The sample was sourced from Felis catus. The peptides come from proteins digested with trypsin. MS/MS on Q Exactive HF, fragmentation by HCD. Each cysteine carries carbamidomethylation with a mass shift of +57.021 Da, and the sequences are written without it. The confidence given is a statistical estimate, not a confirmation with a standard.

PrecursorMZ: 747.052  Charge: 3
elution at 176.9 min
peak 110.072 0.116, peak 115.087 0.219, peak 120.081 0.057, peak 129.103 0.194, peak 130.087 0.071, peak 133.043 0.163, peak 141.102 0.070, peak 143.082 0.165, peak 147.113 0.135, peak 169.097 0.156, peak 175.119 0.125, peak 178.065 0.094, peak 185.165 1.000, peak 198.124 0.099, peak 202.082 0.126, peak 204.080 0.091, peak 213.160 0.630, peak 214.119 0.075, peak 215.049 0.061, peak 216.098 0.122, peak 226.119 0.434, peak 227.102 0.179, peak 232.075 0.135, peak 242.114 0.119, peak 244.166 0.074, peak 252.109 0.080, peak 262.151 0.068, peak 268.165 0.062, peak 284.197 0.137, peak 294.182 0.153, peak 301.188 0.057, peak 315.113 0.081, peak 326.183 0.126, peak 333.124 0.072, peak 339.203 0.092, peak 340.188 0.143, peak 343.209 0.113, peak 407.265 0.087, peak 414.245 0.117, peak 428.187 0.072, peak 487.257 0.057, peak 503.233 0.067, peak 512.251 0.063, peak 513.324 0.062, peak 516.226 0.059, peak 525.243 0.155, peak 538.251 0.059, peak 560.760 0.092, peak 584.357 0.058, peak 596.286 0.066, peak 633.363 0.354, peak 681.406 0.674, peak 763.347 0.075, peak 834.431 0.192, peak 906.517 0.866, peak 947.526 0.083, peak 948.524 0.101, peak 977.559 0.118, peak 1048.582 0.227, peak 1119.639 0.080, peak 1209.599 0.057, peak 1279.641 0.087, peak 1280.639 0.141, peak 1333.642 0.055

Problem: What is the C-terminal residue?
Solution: Arginine (R).

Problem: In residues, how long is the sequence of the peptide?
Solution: It contains 24 residues.

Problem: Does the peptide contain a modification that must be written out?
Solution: No.

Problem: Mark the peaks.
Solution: 175.119 (y1), 343.209 (y3), 414.245 (y4), 513.324 (y5), 584.357 (y6), 681.406 (y7), 906.517 (y9), 977.559 (y10), 1048.582 (y11), 1119.639 (y12), 252.109 (b3), 503.233 (b6), 763.347 (b8), 525.243 (b11^2), 560.760 (b12^2), 596.286 (b13^2), 1333.642 (b15), 326.183 (y3-17), 214.119 (internal-AAA), 268.165 (internal-PAV), 339.203 (internal-PAVA), 512.251 (internal-PPGPY), 110.072 (imm. H)

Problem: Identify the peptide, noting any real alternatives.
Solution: GGHPPGPYSQAAAAAPQPAVAPAR
Reliability: 0.99
Runners-up: none in contention
Probable second peptide in the scan: IVACTLSNPELFK/2 at m/z 746.40, with 147.113 (y1), 213.160 (b2), 284.197 (b3), 294.182 (y2), 407.265 (y3), 633.363 (y5), 947.526 (y8), 1279.641 (y11)